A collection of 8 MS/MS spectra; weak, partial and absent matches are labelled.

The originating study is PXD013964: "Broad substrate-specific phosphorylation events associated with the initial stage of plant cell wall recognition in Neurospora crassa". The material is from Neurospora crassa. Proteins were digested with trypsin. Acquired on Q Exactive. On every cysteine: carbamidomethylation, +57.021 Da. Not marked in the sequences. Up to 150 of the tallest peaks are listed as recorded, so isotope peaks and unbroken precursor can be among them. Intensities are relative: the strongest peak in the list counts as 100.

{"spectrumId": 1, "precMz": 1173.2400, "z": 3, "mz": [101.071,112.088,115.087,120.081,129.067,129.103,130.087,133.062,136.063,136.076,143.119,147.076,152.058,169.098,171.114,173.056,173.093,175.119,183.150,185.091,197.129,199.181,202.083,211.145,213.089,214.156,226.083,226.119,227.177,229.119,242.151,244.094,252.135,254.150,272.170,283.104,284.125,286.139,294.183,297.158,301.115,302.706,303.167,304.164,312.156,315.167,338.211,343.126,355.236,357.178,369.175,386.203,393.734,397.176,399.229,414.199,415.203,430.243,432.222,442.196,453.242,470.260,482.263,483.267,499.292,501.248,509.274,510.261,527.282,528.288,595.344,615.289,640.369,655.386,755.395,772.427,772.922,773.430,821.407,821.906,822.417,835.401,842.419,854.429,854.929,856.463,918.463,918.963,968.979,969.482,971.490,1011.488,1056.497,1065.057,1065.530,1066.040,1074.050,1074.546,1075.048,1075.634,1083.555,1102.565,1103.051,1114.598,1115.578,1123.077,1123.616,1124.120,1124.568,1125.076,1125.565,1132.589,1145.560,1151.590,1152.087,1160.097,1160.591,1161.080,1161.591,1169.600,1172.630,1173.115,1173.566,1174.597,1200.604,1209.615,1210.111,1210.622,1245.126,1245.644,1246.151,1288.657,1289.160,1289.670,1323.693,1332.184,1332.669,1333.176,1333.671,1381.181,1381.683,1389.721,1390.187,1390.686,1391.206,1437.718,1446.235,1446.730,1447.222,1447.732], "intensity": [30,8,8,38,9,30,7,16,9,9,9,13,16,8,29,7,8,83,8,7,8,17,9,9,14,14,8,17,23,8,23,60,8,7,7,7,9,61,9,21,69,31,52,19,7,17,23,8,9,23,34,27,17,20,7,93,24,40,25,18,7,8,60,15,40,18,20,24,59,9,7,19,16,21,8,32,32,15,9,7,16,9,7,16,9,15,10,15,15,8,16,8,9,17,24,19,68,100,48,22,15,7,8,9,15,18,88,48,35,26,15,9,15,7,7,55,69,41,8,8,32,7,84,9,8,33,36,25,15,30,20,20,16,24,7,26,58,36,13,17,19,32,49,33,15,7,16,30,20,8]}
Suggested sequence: LGDQLLDSSAVATPLTGAGGSSTFSLVTRNS[+79.9663]QER at M+2 - 0.80; or something else - 0.20
Observed mass: 3516.698 Da (M+2 peak)
Ions assigned: y1 (175.119); y2 (304.164); y3 (432.222); y27++ (1381.181); b2 (171.114); b3 (286.139); b4 (414.199); b5 (527.282); b6 (640.369); b7 (755.395); b8 (842.419); y4-H3PO4 (501.248); y5-H3PO4 (615.289); y6-H3PO4++ (386.203); y8-H3PO4 (971.490); y16-H3PO4++ (854.429); y18-H3PO4++ (918.463); y19-H3PO4++ (968.979); y21-H3PO4++ (1074.050); y22-H3PO4++ (1124.568); y23-H3PO4++ (1160.097); y24-H3PO4++ (1209.615); y25-H3PO4++ (1245.126); y26-H3PO4++ (1288.657); y27-H3PO4++ (1332.184); y29-H3PO4++ (1446.235); b4-NH3 (397.176); b5-H2O (509.274); b5-NH3 (510.261); a2 (143.119); a5 (499.292); internal-GGS (202.083); internal-AVA (242.151); internal-GDQ (301.115); internal-QLL (355.236); internal-DQL (357.178); internal-DQLL (470.260); imm(Q) (101.071); imm(R-NH3) (112.088); imm(F) (120.081); b4 isotope (415.203); b5 isotope (528.288); y16-H3PO4++ isotope (854.929); y18-H3PO4++ isotope (918.963); y19-H3PO4++ isotope (969.482); y21-H3PO4++ isotope (1074.546); y21-H3PO4++ 2nd isotope (1075.048); y22-H3PO4++ isotope (1125.076); y23-H3PO4++ isotope (1160.591); y24-H3PO4++ isotope (1210.111); y24-H3PO4++ 2nd isotope (1210.622); y26-H3PO4++ isotope (1289.160); y26-H3PO4++ 2nd isotope (1289.670); y27++ isotope (1381.683); y29-H3PO4++ isotope (1446.730); y29-H3PO4++ 2nd isotope (1447.222); y29-H3PO4++ 3rd isotope (1447.732)

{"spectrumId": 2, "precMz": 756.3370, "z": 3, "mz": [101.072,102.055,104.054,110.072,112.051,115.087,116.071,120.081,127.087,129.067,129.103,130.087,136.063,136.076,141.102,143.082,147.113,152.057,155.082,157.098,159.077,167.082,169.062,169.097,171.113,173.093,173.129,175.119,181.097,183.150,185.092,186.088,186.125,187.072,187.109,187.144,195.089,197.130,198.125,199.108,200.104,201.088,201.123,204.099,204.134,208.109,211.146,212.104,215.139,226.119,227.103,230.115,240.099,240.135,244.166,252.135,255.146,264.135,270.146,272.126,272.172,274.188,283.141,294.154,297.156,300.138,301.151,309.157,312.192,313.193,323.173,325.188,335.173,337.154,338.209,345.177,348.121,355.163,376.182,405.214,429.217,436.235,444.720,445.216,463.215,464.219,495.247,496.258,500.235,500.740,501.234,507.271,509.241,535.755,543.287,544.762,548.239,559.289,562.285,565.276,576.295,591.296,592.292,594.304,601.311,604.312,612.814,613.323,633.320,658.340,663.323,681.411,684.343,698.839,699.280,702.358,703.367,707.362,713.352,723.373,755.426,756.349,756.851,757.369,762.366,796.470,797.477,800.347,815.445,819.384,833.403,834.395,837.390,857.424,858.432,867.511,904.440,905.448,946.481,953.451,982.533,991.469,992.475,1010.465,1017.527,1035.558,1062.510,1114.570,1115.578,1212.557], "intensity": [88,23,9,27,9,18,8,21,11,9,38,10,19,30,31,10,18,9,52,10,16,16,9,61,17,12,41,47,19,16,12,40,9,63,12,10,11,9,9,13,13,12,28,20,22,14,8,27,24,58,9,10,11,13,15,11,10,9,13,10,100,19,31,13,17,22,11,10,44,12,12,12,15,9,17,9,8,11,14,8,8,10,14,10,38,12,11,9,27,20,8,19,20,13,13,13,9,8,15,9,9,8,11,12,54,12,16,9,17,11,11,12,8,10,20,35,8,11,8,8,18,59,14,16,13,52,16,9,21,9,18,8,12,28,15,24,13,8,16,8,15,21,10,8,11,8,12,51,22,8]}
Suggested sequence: HGVAAASSSS[+79.9663]PTAASAAEAVSGDGK at M+1 - 0.40; or HGVAAASSS[+79.9663]SPTAASAAEAVSGDGK at M+1 - 0.30; or HGVAAASS[+79.9663]SSPTAASAAEAVSGDGK at M+1 - 0.25
Organism: Neurospora crassa
Observed mass: 2265.989 Da (M+1 peak)
Ions assigned, taking the likeliest candidate: y1 (147.113); y2 (204.134); y4 (376.182); y5 (463.215); y6 (562.285); y7 (633.320); y8 (762.366); y9 (833.403); y10 (904.440); y11 (991.469); y12 (1062.510); b2 (195.089); b3 (294.154); b5 (436.235); b6 (507.271); b7 (594.304); y1-H2O (129.103); y1-NH3 (130.087); y2-H2O (186.125); y2-NH3 (187.109); y3-H2O (301.151); b7-H2O (576.295); b8-H2O (663.323); b10-H3PO4 (837.390); imm(E) (102.055); imm(H) (110.072); y5 isotope (464.219); y10 isotope (905.448); y11 isotope (992.475)

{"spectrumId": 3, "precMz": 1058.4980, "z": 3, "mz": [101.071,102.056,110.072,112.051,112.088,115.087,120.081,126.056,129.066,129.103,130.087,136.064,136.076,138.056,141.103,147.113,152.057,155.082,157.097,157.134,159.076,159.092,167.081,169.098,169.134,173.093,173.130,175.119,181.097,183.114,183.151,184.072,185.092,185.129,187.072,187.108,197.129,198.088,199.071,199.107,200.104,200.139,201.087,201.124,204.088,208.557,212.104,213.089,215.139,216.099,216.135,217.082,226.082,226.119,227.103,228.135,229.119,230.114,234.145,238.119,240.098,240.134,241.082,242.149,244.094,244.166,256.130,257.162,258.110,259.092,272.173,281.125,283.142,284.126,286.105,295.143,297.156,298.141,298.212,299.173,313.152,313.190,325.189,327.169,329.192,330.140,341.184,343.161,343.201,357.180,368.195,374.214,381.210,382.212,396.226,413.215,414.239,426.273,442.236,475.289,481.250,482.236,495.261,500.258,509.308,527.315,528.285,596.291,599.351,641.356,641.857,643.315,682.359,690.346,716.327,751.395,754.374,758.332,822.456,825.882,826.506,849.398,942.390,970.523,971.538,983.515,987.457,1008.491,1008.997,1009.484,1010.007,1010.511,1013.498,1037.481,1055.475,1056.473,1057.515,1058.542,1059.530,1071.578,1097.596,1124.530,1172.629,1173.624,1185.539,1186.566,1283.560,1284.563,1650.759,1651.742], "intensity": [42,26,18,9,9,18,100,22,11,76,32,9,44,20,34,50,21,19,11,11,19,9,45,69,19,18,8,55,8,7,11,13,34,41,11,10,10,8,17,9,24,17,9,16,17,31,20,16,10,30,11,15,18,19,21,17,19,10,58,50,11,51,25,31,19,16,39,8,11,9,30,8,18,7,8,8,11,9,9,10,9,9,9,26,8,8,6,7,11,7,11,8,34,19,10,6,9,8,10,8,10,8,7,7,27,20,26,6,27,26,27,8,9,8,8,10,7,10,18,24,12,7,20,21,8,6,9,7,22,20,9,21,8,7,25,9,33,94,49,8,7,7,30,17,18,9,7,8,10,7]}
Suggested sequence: IAIQTLQNTNPSAAPAAQNNLS[+79.9663]DDDFFSK at M+2 - 0.70; or IAIQTLQN[+0.9840]TNPSAAPAAQNNLS[+79.9663]DDDFFSK at M+1 - 0.05; or IAIQTLQNTN[+0.9840]PSAAPAAQNNLS[+79.9663]DDDFFSK at M+1 - 0.05; or something else - 0.20
Organism: Neurospora crassa
Observed mass: 3172.472 Da (M+2 peak)
Ions assigned, taking the likeliest candidate: y1 (147.113); y2 (234.145); y3 (381.210); y4 (528.285); y5 (643.315); y6 (758.332); b2 (185.129); b3 (298.212); b4 (426.273); b5 (527.315); b10 (1097.596); y1-H2O (129.103); y1-NH3 (130.087); y2-H2O (216.135); y4-NH3++ (256.130); y5-H2O++ (313.152); y8-H3PO4 (942.390); y9-H3PO4 (1055.475); y11-H3PO4 (1283.560); y15-H3PO4 (1650.759); y15-H3PO4++ (825.882); b5-H2O (509.308); a2 (157.134); internal-SAA-H2O (212.104); internal-SAA (230.114); internal-AAP (240.134); internal-AIQ (313.190); internal-PSAA (327.169); internal-NTN (330.140); internal-PAAQ (368.195); internal-PAAQN (482.236); imm(Q) (101.071); imm(F) (120.081); y9-H3PO4 isotope (1056.473); y11-H3PO4 isotope (1284.563)

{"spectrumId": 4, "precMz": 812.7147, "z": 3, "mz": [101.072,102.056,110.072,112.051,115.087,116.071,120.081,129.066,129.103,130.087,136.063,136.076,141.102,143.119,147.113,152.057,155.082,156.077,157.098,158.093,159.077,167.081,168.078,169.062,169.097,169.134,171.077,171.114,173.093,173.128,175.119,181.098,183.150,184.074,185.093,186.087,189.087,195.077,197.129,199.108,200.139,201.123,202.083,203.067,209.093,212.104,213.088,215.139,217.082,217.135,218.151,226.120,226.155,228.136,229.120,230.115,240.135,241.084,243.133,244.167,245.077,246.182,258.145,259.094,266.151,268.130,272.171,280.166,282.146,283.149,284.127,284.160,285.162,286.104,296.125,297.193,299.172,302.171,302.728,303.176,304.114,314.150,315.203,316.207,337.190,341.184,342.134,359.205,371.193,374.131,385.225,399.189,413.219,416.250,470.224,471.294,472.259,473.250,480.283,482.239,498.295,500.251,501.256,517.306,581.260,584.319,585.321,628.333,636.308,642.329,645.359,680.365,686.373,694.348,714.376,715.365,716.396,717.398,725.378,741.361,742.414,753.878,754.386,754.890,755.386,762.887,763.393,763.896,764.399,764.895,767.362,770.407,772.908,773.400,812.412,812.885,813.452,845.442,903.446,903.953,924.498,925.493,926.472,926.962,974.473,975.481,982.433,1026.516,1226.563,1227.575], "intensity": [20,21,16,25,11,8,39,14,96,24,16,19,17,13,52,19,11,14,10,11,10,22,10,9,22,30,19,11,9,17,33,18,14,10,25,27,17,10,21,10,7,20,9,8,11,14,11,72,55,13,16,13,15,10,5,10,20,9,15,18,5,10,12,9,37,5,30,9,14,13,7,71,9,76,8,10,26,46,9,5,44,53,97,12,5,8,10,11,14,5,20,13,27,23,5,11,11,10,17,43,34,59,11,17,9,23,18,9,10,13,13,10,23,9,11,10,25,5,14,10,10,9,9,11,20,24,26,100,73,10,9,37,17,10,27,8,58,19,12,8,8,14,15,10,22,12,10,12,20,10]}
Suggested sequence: TDSLPTPKDEPS[+79.9663]LEEAQTTPAK at M+1 - 0.55; or TDSLPT[+79.9663]PKDEPSLEEAQTTPAK at M+1 - 0.40
Organism: Neurospora crassa
Observed mass: 2435.122 Da (M+1 peak)
Ions assigned, taking the likeliest candidate: y1 (147.113); y2 (218.151); y3 (315.203); y4 (416.250); y5 (517.306); y6 (645.359); y7 (716.396); y8 (845.442); y9 (974.473); b2 (217.082); b3 (304.114); y1-H2O (129.103); y1-NH3 (130.087); y2-H2O (200.139); y2-NH3 (201.123); y3-H2O (297.193); y6-NH3 (628.333); b3-H2O (286.104); b4-H2O (399.189); b7-H2O (694.348); a2 (189.087); internal-PKD (341.184); internal-TTPA (371.193); internal-PKDE (470.224); imm(Q) (101.072); imm(E) (102.056); y3 isotope (316.207); y7 isotope (717.398); y9 isotope (975.481)

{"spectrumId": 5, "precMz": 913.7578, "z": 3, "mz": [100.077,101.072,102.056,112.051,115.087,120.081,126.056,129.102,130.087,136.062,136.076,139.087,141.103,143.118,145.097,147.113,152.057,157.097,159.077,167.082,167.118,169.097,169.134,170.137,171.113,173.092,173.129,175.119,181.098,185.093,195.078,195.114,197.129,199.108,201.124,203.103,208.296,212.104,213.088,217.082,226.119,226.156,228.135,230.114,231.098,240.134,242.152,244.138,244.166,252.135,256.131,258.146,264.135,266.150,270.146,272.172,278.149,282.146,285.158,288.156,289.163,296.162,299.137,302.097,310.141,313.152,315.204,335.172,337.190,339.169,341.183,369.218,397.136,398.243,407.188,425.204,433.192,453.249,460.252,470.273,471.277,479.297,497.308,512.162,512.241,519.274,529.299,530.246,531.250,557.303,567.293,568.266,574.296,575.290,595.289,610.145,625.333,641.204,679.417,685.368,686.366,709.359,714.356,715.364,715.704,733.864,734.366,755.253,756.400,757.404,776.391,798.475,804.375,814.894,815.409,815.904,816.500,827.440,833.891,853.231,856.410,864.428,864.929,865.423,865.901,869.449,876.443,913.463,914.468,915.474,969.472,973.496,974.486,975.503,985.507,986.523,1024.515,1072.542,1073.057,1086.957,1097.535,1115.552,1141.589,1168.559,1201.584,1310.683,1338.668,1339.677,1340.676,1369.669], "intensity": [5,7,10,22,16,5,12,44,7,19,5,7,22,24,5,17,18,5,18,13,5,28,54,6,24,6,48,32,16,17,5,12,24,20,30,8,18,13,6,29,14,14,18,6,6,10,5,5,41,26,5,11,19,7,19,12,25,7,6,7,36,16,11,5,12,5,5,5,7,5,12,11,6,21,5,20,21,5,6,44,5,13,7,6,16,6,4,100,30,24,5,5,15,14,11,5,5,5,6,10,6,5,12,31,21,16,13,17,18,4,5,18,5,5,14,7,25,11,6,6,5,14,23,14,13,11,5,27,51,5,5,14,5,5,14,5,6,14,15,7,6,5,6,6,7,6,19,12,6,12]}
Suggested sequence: SISAAS[+79.9663]AESSTISPPASEASAAQSPPTR at M+1 - 0.35; or SISAASAESSTIS[+79.9663]PPASEASAAQSPPTR at M+1 - 0.30; or SISAASAES[+79.9663]STISPPASEASAAQSPPTR at M+1 - 0.10; or SISAASAESS[+79.9663]TISPPASEASAAQSPPTR at M+1 - 0.05; or something else - 0.20
Observed mass: 2738.252 Da (M+1 peak)
Ions assigned, taking the likeliest candidate: y1 (175.119); y4 (470.273); y5 (557.303); y6 (685.368); y7 (756.400); y8 (827.440); y10 (985.507); y12 (1201.584); y14 (1369.669); y15++ (733.864); b2 (201.124); b3 (288.156); y4-NH3 (453.249); y11-NH3 (1097.535); b3-H2O (270.146); b4-H2O (341.183); a2 (173.129); imm(Q) (101.072); imm(E) (102.056); y4 isotope (471.277); y6 isotope (686.366); y15++ isotope (734.366); y7 isotope (757.404)

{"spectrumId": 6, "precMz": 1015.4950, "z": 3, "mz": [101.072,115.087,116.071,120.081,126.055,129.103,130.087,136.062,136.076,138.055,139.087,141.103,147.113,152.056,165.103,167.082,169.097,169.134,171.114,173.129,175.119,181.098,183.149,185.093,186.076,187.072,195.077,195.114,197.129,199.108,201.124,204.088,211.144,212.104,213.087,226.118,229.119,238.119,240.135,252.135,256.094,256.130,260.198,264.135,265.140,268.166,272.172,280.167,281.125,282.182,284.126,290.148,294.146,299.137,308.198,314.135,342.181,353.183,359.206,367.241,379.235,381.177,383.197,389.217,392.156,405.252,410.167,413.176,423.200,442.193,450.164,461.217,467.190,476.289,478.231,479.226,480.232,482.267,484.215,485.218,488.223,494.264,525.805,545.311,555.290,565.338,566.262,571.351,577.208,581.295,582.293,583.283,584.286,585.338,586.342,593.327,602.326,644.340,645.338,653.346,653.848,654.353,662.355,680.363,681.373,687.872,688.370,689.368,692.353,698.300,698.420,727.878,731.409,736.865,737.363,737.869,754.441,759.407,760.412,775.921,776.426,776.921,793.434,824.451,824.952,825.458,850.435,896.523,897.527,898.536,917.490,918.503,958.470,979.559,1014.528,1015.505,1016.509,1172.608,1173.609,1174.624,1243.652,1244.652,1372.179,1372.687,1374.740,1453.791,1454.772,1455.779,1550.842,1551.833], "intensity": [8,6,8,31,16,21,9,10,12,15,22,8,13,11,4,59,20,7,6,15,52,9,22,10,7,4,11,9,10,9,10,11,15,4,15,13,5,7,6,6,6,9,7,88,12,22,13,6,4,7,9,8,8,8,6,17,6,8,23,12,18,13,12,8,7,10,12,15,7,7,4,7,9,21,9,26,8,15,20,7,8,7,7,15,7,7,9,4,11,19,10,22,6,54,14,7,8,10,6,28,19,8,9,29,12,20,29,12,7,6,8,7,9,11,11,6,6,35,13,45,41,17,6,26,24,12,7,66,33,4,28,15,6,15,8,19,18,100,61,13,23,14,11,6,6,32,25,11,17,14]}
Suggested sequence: DPTPAVVPSNNAVPIPS[+79.9663]GTAT[+79.9663]PTLPVVDR at M+2 - 0.45; or DPTPAVVPSNNAVPIPSGT[+79.9663]AT[+79.9663]PTLPVVDR at M+2 - 0.35; or DPTPAVVPS[+79.9663]NNAVPIPSGTAT[+79.9663]PTLPVVDR at M+2 - 0.05
Organism: Neurospora crassa
Observed mass: 3043.463 Da (M+2 peak)
Ions assigned, taking the likeliest candidate: y1 (175.119); y2 (290.148); y3 (389.217); y3++ (195.114); y5 (585.338); y6 (698.420); y8 (896.523); b2 (213.087); b3 (314.135); b6 (581.295); b7 (680.363); y9-H3PO4 (979.559); y10-H3PO4++ (525.805); y14-H3PO4++ (736.865); b2-H2O (195.077); b7-H2O (662.355); b8-H2O (759.407); b15-H2O (1454.772); a2 (185.093); internal-PAV (268.166); internal-PSN-H2O (281.125); internal-PSN (299.137); internal-PIP (308.198); internal-PSNN (413.176); internal-PSNNA (484.215); internal-PTPAVV (565.338); internal-PSNNAV (583.283); internal-PSNNA isotope (485.218); b6 isotope (582.293); internal-PSNNAV isotope (584.286); y5 isotope (586.342); y14-H3PO4++ isotope (737.363); y14-H3PO4++ 2nd isotope (737.869); b8-H2O isotope (760.412); y8 isotope (897.527); y8 2nd isotope (898.536); b15-H2O isotope (1455.779)

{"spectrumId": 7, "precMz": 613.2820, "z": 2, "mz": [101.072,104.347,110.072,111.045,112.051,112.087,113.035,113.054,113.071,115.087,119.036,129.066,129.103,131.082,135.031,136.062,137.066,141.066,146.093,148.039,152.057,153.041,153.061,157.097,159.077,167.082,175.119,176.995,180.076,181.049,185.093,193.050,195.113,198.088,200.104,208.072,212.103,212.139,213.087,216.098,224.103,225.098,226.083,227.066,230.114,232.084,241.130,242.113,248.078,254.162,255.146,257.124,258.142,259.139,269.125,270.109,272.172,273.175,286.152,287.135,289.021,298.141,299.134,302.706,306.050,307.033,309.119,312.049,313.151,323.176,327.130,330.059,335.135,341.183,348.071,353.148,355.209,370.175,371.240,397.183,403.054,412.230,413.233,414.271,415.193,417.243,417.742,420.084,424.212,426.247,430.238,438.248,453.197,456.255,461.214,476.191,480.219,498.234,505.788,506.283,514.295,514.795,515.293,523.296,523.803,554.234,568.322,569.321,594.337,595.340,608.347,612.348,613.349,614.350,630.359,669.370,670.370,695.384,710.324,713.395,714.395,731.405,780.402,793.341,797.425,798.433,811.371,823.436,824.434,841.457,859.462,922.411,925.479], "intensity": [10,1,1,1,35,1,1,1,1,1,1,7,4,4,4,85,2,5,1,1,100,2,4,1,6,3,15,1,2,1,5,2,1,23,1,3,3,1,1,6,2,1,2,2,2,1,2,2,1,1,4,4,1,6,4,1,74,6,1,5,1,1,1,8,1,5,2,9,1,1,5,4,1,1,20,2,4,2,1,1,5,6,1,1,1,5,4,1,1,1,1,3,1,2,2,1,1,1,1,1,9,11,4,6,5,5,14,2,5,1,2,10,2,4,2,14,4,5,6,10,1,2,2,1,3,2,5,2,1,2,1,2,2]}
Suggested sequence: GTGAQTGVTT[+79.9663]PR - 0.95
Calculated mass: 1224.5500 Da
Organism: Neurospora crassa
Observed mass: 1224.549 Da
Order not shown by the fragments: G1-T2, G7-V8, T9-T10
Ions assigned: y1 (175.119); y2 (272.172); y4 (554.234); y6 (710.324); y7 (811.371); b2 (159.077); b3 (216.098); b4 (287.135); b5 (415.193); y2-H2O (254.162); y2-NH3 (255.146); y3-H3PO4 (355.209); y4-H3PO4 (456.255); y7-H3PO4 (713.395); y8-H3PO4 (841.457); y8-NH3 (922.411); y8-H2O++ (461.214); b2-H2O (141.066); b3-H2O (198.088); b4-H2O (269.125); b5-H2O (397.183); b6-H2O (498.234); a2 (131.082); a4 (259.139); internal-TGA-H2O (212.103); internal-TGA (230.114); internal-GAQ (257.124); imm(Q) (101.072); imm(R-NH3) (112.087); y2 isotope (273.175); y7-H3PO4 isotope (714.395)

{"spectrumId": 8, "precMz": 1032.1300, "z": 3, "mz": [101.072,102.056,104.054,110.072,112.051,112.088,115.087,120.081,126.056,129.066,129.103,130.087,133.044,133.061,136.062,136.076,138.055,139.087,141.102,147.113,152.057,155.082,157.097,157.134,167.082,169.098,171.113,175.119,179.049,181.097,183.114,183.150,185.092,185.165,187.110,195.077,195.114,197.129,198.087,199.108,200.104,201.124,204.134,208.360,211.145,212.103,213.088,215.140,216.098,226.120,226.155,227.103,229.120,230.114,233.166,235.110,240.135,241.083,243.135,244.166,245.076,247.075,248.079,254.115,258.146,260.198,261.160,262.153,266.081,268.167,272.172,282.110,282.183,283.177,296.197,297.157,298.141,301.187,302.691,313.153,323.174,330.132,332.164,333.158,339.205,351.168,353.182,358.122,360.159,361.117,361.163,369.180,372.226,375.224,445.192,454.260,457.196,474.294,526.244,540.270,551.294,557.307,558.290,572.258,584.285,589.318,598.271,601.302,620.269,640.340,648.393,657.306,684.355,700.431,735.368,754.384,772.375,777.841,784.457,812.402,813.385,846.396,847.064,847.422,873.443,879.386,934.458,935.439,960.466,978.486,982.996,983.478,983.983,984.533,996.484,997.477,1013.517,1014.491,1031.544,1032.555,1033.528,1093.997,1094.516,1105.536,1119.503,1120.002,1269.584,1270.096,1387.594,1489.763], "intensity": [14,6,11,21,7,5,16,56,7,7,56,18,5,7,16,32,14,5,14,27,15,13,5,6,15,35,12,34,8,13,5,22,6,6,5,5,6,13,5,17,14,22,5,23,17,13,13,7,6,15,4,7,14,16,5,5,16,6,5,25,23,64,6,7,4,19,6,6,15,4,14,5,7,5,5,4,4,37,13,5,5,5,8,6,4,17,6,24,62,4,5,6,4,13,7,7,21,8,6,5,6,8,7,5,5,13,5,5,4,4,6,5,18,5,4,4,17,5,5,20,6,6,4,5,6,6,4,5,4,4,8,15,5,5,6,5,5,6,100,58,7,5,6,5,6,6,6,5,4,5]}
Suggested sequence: MDIVPPSS[+79.9663]PPRPGQVDDADTEHDGQAPGK at M+1 - 0.35; or MDIVPPS[+79.9663]SPPRPGQVDDADTEHDGQAPGK at M+1 - 0.10; or MDIVPPSSPPRPGQVDDADT[+79.9663]EHDGQAPGK at M+1 - 0.05; or something else - 0.50
Observed mass: 3093.368 Da (M+1 peak)
Ions assigned, taking the likeliest candidate: y1 (147.113); y2 (204.134); y3 (301.187); y4 (372.226); y6 (557.307); y15++ (777.841); b2 (247.075); b3 (360.159); y1-H2O (129.103); y1-NH3 (130.087); y2-NH3 (187.110); y3-H2O (283.177); a3 (332.164); imm(Q) (101.072); imm(E) (102.056); imm(M) (104.054); imm(H) (110.072); imm(R-NH3) (112.088); b2 isotope (248.079); b3 isotope (361.163)